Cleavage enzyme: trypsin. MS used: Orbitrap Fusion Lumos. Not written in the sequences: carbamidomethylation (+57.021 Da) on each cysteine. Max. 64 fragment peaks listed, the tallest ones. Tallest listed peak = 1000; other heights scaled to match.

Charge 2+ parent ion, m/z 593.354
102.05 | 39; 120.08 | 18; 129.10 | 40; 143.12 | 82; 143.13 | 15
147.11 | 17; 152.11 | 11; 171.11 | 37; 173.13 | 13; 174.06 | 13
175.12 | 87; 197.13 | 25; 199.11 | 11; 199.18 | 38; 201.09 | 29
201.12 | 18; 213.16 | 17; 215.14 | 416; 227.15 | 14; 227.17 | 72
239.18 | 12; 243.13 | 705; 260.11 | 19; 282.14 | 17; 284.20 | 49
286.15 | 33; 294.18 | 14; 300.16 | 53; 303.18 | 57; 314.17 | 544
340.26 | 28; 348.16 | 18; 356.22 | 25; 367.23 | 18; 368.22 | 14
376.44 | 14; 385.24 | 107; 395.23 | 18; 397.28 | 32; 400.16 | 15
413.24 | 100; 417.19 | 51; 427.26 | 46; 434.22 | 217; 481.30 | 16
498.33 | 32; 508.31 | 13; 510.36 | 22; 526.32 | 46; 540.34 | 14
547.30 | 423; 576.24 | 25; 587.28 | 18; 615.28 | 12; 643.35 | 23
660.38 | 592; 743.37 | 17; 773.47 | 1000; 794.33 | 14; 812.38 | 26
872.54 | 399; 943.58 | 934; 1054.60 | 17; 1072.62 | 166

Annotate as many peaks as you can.
y1 +R (175.12), y2 +Q (303.18), y3 +M (434.22), y4 +L (547.30), y5 +L (660.38), y6 +L (773.47), y7 +V (872.54), y8 +A (943.58), y9 +E (1072.62), b2 +LE (243.13), b3 +A (314.17), b4 +V (413.24), b5 +L (526.32), y2-NH3 (286.15), y3-NH3 (417.19), y5-NH3 (643.35), y9-H2O (1054.60), b4-H2O (395.23), b5-H2O (508.31), a2 (215.14), a4 (385.24), internal-AV-CO (143.12), internal-AV (171.11), internal-LL-CO (199.18), internal-EA (201.09), internal-VL (213.16), internal-LL (227.17), internal-MQ (260.11), internal-EAV-H2O (282.14), internal-AVL (284.20), internal-EAV (300.16), internal-LLL (340.26), internal-AVLL (397.28), imm E (102.05)

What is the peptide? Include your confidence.
LEAVLLLMQR
Match probability: 0.99

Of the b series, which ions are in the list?
b2, b3, b4 and b5.

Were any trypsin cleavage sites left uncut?
Missed cleavages: none.

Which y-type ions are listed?
y1, y2, y3, y4, y5, y6, y7, y8 and y9.

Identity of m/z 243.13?
m/z 243.13, ion b2, the first 2 residues (LE), charge 1+.